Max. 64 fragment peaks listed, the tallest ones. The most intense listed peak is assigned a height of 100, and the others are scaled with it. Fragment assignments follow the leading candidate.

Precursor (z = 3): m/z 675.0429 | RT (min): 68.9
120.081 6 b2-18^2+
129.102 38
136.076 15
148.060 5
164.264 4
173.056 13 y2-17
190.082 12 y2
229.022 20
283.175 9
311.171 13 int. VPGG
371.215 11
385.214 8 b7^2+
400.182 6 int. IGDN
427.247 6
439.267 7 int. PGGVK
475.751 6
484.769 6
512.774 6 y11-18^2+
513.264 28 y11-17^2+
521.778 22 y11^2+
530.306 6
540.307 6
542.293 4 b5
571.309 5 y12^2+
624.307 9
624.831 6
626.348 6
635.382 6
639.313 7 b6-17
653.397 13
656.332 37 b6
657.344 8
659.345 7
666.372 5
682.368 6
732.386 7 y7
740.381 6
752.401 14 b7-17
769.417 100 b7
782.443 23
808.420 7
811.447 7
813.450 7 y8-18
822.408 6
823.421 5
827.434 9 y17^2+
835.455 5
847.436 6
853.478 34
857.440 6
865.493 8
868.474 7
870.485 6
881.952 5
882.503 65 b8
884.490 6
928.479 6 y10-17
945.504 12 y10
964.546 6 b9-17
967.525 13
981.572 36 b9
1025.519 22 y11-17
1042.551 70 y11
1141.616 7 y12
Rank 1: KQIGDNLIVPGGVKTIEANG, very likely, 90%
Formula: C88H151N25O29; Matched intensity: 61%; Bond coverage: 9 of 19; Organism: Homo sapiens; Observed mass: 2022.107 Da; Order not fixed by the main ion series: K1-I3, G4-D5, G11-V13, K14-A18, N19-G20

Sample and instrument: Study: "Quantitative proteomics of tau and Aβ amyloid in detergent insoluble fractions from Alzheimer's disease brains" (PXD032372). Taxonomy: Homo sapiens. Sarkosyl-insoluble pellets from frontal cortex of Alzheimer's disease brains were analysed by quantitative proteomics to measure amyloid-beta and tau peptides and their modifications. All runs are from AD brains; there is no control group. The digestion used Lys-N. MS instrument: Orbitrap Eclipse | fragmentation: HCD.